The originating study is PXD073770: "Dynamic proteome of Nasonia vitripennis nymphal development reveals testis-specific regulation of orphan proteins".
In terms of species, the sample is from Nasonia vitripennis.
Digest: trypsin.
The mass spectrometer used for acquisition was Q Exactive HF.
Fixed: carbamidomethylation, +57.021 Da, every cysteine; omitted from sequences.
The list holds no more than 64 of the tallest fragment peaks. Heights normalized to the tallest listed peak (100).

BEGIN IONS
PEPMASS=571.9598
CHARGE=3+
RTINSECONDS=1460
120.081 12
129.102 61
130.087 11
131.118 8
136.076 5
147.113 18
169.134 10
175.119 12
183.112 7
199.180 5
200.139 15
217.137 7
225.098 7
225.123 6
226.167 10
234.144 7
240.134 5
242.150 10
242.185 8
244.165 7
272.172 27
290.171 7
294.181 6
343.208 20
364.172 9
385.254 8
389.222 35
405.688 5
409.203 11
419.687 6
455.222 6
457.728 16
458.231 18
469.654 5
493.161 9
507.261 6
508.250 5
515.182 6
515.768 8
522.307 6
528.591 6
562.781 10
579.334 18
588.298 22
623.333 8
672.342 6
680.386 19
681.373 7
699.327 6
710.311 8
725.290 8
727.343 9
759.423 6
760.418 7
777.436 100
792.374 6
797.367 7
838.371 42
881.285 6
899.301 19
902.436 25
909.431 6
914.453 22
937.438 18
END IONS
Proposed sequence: IQEHSDQVPTGHIPR (prob. 0.99)
Modifications: none
Formula: C73H116N24O24
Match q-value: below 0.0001
Protein match: DNA replication licensing factor MCM7 (100122006, A0A7M7G6Y0)
Residues: 241-255
Taxon: Nasonia vitripennis
Observed mass: 1712.858 Da
Fragment annotation: 175.12: y1, 272.17: y2, 385.25: y3, 579.33: y5, 290.17: y5^2+, 680.39: y6, 777.44: y7, 389.22: y7^2+, 672.34: y12^2+, 242.15: b2, 508.25: b4, 710.31: b6, 838.37: b7, 419.69: b7^2+, 937.44: b8, 759.42: y7-18, 760.42: y7-17, 792.37: y14-17^2+, 225.12: b2-17, 225.10: int(HS)